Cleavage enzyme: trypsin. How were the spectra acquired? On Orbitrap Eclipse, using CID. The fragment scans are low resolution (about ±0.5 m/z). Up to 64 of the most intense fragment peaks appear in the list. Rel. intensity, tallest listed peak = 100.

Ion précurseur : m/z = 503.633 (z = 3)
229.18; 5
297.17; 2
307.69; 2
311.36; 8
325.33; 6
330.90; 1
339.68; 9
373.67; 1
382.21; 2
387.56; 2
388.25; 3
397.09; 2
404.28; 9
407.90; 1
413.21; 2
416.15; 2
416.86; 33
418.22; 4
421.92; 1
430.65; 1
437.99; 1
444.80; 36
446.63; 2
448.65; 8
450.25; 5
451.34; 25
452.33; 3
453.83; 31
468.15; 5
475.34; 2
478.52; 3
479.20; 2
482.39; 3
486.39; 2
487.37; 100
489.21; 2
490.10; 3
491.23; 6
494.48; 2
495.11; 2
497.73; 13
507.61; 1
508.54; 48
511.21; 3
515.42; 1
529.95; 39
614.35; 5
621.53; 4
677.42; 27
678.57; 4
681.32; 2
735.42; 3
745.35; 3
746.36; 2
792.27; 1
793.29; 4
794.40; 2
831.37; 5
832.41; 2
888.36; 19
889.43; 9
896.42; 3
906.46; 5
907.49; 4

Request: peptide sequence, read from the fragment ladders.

Precursor record: m/z 503.633 | charge 3+ | neutral mass 1507.877 Da.

With water plus a proton (19.018) as the starting point, the y ladder from the C-terminus reads:
y1 451.34: +432.32 = K(+304.21)
y2 508.54: +57.20 = G
y3 621.53: +112.99 = L/I
y ion 735.42: +113.89 = a gap consistent with N, or G + G
How far from the last y ion to MH+? 773.46 = a stretch of undetermined residues

b ions in order from the N-terminus, measured from a proton (1.007):
b1 491.23: +490.22 = W with the terminal +304.21
b2 677.42: +186.19 = W
b4 831.37: +153.95 = a gap that may be G + P (this step gives no order)
b5 888.36: +56.99 = G
Spacing between the final b ion and MH+ minus water: 602.51 = a stretch of undetermined residues

b 677.42 plus y 735.42 differs from the neutral mass plus two protons by 97.05 = P
b 831.37 plus y 735.42 differs from the neutral mass plus two protons by 56.90 = G

Assigned peptide [+304.2071]-WWPGGLGK[+304.2071], theoretical mass 1507.880 Da. The masses do not tell L from I, so that choice is not read from the ladders.

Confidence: high, 99%
Matched peaks: 508.54 = y2 | 529.95 = b7²⁺ | 444.80 = b5²⁺ | 416.86 = y6²⁺ | 677.42 = b2 | 451.34 = y1 | 888.36 = b5 | 497.73 = precursor-H2O³⁺ | 889.43 = b5 M+1 | 339.68 = y4²⁺ | 311.36 = y3²⁺ | 491.23 = b1 | 831.37 = b4 | 621.53 = y3 | 452.33 = y1 M+1 | 735.42 = y5